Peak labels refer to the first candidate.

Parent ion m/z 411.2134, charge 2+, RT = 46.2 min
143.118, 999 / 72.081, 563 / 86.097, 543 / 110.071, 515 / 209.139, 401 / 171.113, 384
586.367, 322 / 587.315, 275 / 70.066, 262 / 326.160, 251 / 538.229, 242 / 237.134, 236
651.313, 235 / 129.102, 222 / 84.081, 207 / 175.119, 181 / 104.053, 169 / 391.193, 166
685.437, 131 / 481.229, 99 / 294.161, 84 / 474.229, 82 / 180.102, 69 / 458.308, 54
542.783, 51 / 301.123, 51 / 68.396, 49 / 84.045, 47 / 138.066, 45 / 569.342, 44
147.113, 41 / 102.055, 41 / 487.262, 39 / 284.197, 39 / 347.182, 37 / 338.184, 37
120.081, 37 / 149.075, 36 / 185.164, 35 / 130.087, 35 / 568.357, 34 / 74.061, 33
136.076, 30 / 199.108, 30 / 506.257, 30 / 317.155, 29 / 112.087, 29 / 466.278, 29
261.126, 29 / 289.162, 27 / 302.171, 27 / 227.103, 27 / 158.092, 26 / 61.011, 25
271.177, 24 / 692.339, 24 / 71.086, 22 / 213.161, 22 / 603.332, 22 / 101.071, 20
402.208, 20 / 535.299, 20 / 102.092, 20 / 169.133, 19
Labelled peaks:
175.12	y1
391.19	y3
538.23	y4
651.31	y5
326.16	y5++
171.11	b2
284.20	b3
158.09	y1-NH3
474.23	y4-CH4SO
587.32	y5-CH4SO
294.16	y5-CH4SO++
317.16	y5-H2O++
143.12	a2
402.21	p-H2O++
185.16	VL-CO internal
213.16	VL internal
261.13	LM(+15.99) internal
72.08	imm. V
84.05	imm. E-H2O
86.10	imm. L/I
102.06	imm. E
104.05	imm. M
112.09	imm. R-NH3
First choice: AVLM(+15.99)SER
Certainty: 95%
Modifications: oxidation on M4
Formula: C33H60N10O12S
Calculated monoisotopic mass: 820.4113 Da
Observed mass: 820.412 Da
Order taken from the database: A1-V2, S5-E6
Another precursor seems to contribute: HVQGILR, charge 2, m/z 411.75; its peaks: b2 237.13, y4 458.31, b5 535.30, y5 586.37, y6 685.44

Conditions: The study's record names Homo sapiens and Mus musculus. Digestion: trypsin. The experiment used Q Exactive as its mass spectrometer.